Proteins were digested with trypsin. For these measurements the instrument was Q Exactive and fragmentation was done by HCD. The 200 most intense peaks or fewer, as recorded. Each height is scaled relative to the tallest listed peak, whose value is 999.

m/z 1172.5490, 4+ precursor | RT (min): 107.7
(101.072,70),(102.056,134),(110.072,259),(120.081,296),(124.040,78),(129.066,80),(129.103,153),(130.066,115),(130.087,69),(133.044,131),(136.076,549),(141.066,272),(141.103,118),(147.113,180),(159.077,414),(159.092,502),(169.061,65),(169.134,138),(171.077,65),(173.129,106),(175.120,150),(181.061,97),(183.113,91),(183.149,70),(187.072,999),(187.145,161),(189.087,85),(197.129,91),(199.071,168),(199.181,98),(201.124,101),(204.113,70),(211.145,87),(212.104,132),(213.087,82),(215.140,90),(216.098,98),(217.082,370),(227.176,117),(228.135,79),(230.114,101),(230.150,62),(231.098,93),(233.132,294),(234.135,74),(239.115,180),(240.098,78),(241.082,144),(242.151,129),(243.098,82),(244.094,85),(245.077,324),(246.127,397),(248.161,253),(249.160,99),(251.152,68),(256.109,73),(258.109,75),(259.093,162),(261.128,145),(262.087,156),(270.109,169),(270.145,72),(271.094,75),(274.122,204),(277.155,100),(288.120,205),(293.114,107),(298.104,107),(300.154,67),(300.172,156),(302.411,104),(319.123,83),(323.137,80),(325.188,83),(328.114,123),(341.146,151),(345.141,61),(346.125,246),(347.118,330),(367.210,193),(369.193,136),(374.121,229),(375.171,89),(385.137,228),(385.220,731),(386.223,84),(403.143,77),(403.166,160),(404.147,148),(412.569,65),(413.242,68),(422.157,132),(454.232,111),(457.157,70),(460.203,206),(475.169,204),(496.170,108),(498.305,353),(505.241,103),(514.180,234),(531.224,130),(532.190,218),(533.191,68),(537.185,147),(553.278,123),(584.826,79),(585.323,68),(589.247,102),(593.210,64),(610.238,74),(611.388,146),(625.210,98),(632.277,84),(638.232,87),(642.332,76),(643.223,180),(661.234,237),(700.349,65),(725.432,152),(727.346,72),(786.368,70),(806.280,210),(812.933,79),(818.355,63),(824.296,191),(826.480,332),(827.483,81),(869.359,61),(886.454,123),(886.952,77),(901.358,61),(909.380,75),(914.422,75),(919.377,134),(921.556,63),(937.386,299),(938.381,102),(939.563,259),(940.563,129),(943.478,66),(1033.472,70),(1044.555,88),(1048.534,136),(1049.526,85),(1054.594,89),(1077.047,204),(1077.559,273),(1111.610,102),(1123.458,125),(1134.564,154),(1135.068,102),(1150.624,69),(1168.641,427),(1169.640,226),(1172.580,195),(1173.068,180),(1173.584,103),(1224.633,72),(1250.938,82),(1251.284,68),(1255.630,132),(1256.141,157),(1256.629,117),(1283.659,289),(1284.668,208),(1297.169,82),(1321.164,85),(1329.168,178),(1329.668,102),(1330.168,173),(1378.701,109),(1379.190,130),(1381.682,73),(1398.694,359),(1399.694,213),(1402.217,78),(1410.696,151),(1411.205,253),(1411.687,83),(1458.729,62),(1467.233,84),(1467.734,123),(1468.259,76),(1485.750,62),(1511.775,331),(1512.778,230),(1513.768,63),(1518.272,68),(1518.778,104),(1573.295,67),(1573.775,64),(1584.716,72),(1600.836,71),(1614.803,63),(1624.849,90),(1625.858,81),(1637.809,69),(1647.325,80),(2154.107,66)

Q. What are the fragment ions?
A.
- 101.072: imm. Q
- 102.056: imm. E
- 110.072: imm. H
- 120.081: imm. F
- 129.103: y1-H2O+
- 130.087: y1-NH3+
- 133.044: imm. C(cam)
- 136.076: imm. Y
- 147.113: y1+
- 159.077: a2+
- 159.092: imm. W
- 169.061: b2-H2O+
- 183.149: internal-PL-CO
- 187.072: b2+
- 187.145: internal-TL-CO
- 189.087: internal-TD-CO
- 197.129: internal-TL-H2O
- 199.071: internal-TD-H2O
- 199.181: internal-IL-CO
- 211.145: internal-PL
- 212.104: internal-QT-H2O
- 213.087: internal-ET-H2O
- 215.140: internal-TL
- 216.098: internal-TN
- 217.082: internal-TD
- 227.176: internal-IL
- 228.135: internal-LN
- 230.114: internal-QT
- 230.150: y2-H2O+
- 231.098: internal-ET
- 233.132: internal-M[Oxidation]I-CO
- 234.135: internal-M[Oxidation]I-CO iso1
- 239.115: internal-HT
- 240.098: internal-EQ-H2O
- 241.082: internal-EE-H2O
- 245.077: internal-DE
- 246.127: internal-C[Carbamidomethyl]I-CO
- 248.161: y2+
- 249.160: internal-YL-CO
- 251.152: internal-IH
- 258.109: internal-EQ
- 259.093: internal-EE
- 261.128: internal-M[Oxidation]I
- 262.087: internal-NM[Oxidation]
- 270.109: b3-H2O+
- 274.122: internal-C[Carbamidomethyl]I
- 277.155: internal-YL
- 288.120: b3+
- 293.114: internal-EY
- 300.172: internal-LW
- 319.123: internal-WC[Carbamidomethyl]-CO
- 325.188: internal-PLN
- 328.114: internal-ETD-H2O
- 346.125: internal-ETD
- 347.118: internal-WC[Carbamidomethyl]
- 367.210: y3-H2O+
- 374.121: internal-DEE
- 375.171: internal-LNM[Oxidation]
- 385.137: b4-H2O+
- 385.220: y3+
- 386.223: y3+ iso1
- 403.143: b4+
- 403.166: internal-C[Carbamidomethyl]IE
- 404.147: internal-EEY-H2O
- 422.157: internal-EEY
- 460.203: internal-LWC[Carbamidomethyl]
- 475.169: internal-ETDE
- 498.305: y4+
- 505.241: internal-FK[GG]D
- 514.180: b5-H2O+
- 531.224: internal-C[Carbamidomethyl]IEQ
- 532.190: b5+
- 533.191: b5+ iso1
- 537.185: internal-DEEY
- 553.278: internal-YFK[GG]
- 584.826: y11++
- 585.323: y11++ iso1
- 589.247: internal-WC[Carbamidomethyl]IE
- 611.388: y5+
- 642.332: y12++
- 643.223: b6-H2O+
- 661.234: b6+
- 725.432: y6+
- 806.280: b7-H2O+
- 812.933: y15++
- 824.296: b7+
- 826.480: y7+
- 827.483: y7+ iso1
- 886.454: y16++
- 886.952: y16++ iso1
- 909.380: a8+
- 919.377: b8-H2O+
- 921.556: y8-H2O+
- 937.386: b8+
- 938.381: b8+ iso1
- 939.563: y8+
- 940.563: y8+ iso1
- 943.478: y17++
- 1048.534: y19++
- 1054.594: y9+
- 1077.047: y20++
- 1111.610: y10+
- 1123.458: b9+
- 1134.564: y21++
- 1135.068: y21++ iso1
- 1150.624: y11-H2O+
- 1168.641: y11+
- 1169.640: y11+ iso1
- 1250.938: y31+++
- 1255.630: y22++
- 1256.141: y22++ iso1
- 1283.659: y12+
- 1284.668: y12+ iso1
- 1297.169: y23-CH4SO++
- 1329.168: y23++
- 1329.668: y23++ iso1
- 1330.168: y23++ iso2
- 1378.701: y24-CH4SO++
- 1381.682: y13-NH3+
- 1398.694: y13+
- 1399.694: y13+ iso1
- 1410.696: y24++
- 1411.205: y24++ iso1
- 1458.729: y25-NH3++
- 1467.233: y25++
- 1467.734: y25++ iso1
- 1511.775: y14+
- 1512.778: y14+ iso1
- 1573.295: y27-NH3++
- 1624.849: y15+
- 1625.858: y15+ iso1
- 1637.809: y28-NH3++

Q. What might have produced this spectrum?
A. GETDEEYLWC[Carbamidomethyl]IEQTLYFK[GG]DGPLNM[Oxidation]ILDDGGDLTNLIHTK (almost certain)

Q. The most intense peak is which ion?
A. m/z 187.072: b2+, the first 2 residues (GE), charge 1+.

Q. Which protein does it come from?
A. Adenosylhomocysteinase (AHCY, P23526), residues 104 to 142.

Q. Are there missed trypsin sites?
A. The peptide contains none.

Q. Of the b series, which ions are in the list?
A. b2, b3, b4, b5, b6, b7, b8 and b9.